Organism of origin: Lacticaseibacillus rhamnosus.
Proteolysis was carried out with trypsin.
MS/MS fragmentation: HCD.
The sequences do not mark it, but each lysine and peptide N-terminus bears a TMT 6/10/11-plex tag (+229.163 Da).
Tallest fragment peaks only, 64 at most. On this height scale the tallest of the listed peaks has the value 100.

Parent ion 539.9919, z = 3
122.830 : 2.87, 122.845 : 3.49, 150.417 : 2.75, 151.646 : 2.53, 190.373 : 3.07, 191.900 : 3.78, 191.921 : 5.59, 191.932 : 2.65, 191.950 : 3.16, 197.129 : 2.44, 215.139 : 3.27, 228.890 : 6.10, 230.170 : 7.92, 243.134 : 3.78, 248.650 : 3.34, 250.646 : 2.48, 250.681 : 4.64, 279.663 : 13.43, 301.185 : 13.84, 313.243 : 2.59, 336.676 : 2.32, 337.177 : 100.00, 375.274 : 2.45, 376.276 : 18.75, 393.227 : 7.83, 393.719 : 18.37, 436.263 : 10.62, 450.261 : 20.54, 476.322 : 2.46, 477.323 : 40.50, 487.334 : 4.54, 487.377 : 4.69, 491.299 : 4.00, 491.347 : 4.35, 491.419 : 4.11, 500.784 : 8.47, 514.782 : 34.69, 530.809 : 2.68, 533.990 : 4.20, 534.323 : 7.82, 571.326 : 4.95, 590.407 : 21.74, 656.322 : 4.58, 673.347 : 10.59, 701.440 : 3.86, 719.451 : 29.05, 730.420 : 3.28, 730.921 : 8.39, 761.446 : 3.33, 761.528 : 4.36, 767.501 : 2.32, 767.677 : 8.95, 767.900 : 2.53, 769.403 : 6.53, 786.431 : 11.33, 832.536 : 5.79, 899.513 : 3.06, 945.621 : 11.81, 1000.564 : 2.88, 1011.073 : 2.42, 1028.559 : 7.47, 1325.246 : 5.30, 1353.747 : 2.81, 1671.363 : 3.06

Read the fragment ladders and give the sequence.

A precursor at m/z 539.9919 with charge 3+ means a neutral mass of 1616.954 Da.

y ions in order from the C-terminus, measured from water plus a proton (19.018):
y1 376.276: +357.258 = K(+229.16)
y2 477.323: +101.047 = T
y3 590.407: +113.084 = L/I
y4 719.451: +129.044 = E
y5 832.536: +113.085 = L/I
y6 945.621: +113.085 = L/I
Intact peptide (MH+) less the final y ion: 672.34 = an unresolved gap

b series, reading in from the N-terminus, initial value a proton (1.007):
b ion 673.347: +672.340 = an unresolved gap
b ion 786.431: +113.084 = L/I
b ion 899.513: +113.082 = L/I
b ion 1028.559: +129.046 = E
End of the b ladder to MH+ - H2O: 571.39 = an unresolved gap

So far the sequence reads [672.340]LLELTK, with masses in place of the unread parts. Each L may be isoleucine.

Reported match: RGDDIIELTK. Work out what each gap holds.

- (tmt)-RGDD: calculated 672.339, observed 672.340
Whole peptide: calculated 1616.950 Da, measured 1616.954.

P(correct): 99%
Peak labels: 197.129 (internal LT-18), 215.139 (internal LT), 230.170 (cleaved tag), 243.134 (internal IE), 279.663 (b_3^2), 337.177 (b_4^2), 376.276 (y_1), 393.719 (b_5^2), 450.261 (b_6^2), 477.323 (y_2), 514.782 (b_7^2), 533.990 (parent-18^3), 534.323 (parent-18^3 M+1), 571.326 (b_8^2), 590.407 (y_3), 656.322 (b_4-17), 673.347 (b_4), 701.440 (y_4-18), 719.451 (y_4), 769.403 (b_5-17), 786.431 (b_5), 832.536 (y_5), 899.513 (b_6), 945.621 (y_6), 1000.564 (a_7), 1028.559 (b_7)